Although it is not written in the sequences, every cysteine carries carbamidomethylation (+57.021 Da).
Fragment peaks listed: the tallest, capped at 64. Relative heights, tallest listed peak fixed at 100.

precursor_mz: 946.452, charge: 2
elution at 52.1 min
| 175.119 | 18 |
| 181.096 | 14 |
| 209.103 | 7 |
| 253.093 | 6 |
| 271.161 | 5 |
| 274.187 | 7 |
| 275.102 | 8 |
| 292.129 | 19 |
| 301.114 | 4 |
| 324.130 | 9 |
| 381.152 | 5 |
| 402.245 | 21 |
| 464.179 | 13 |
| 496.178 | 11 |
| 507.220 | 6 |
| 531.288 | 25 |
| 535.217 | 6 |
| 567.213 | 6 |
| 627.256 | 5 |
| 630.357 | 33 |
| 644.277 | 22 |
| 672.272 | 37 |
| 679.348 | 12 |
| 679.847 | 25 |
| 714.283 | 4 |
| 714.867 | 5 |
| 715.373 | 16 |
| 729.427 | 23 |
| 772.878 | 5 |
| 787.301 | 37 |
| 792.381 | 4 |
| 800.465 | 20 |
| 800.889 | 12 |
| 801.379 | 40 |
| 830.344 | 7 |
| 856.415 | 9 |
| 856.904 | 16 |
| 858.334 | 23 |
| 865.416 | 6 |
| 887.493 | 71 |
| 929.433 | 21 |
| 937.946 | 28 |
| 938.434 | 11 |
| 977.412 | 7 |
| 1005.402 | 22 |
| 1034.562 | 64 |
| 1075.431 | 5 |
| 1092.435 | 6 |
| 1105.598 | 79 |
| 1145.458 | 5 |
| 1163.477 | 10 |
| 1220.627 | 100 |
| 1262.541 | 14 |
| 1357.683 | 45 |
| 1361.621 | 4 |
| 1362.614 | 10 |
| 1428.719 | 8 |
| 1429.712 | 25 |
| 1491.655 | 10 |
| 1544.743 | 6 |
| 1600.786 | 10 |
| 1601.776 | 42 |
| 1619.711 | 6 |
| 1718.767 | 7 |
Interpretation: YQGDAHDAFSAVVEQVR, 0.99
PTMs: none; Calculated mass: 1890.8860 Da; Intensity explained: 75%; Bonds covered: 14 of 16; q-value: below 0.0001; Taxon: Sordaria macrospora; Observed mass: 1890.889 Da; Residues the ladder does not order: Y1-Q2, G3-D4
Fragment matches:
| m/z | ion |
|---|---|
| 175.119 | y(1) |
| 209.103 | int. AH |
| 253.093 | int. HD |
| 274.187 | y(2) |
| 275.102 | b(2)-NH3 |
| 292.129 | b(2) |
| 301.114 | int. QGD |
| 324.130 | int. DAH |
| 381.152 | int. GDAH |
| 402.245 | y(3) |
| 464.179 | b(4) |
| 507.220 | a(5) |
| 531.288 | y(4) |
| 535.217 | b(5) |
| 630.357 | y(5) |
| 644.277 | a(6) |
| 672.272 | b(6) |
| 679.348 | y(12)^2 |
| 714.867 | y(13)^2 |
| 729.427 | y(6) |
| 787.301 | b(7) |
| 792.381 | y(15)-NH3^2 |
| 800.465 | y(7) |
| 800.889 | y(15)^2 |
| 830.344 | a(8) |
| 856.415 | y(16)-NH3^2 |
| 858.334 | b(8) |
| 887.493 | y(8) |
| 937.946 | precursor-NH3^2 |
| 977.412 | a(9) |
| 1005.402 | b(9) |
| 1034.562 | y(9) |
| 1092.435 | b(10) |
| 1105.598 | y(10) |
| 1145.458 | b(11)-H2O |
| 1163.477 | b(11) |
| 1220.627 | y(11) |
| 1262.541 | b(12) |
| 1357.683 | y(12) |
| 1361.621 | b(13) |
| 1428.719 | y(13) |
| 1600.786 | y(15) |

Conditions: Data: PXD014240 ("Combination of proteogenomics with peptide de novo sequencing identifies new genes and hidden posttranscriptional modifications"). Taxon: Sordaria macrospora. Sample details: strain: R19027 (wild type); genotype: wild type; genome: PRJNA391581; material: mycelium; time: 7 days; medium: BMM liquid medium; method: trypsin digestion, pH 8. Enzyme used for proteolysis: trypsin.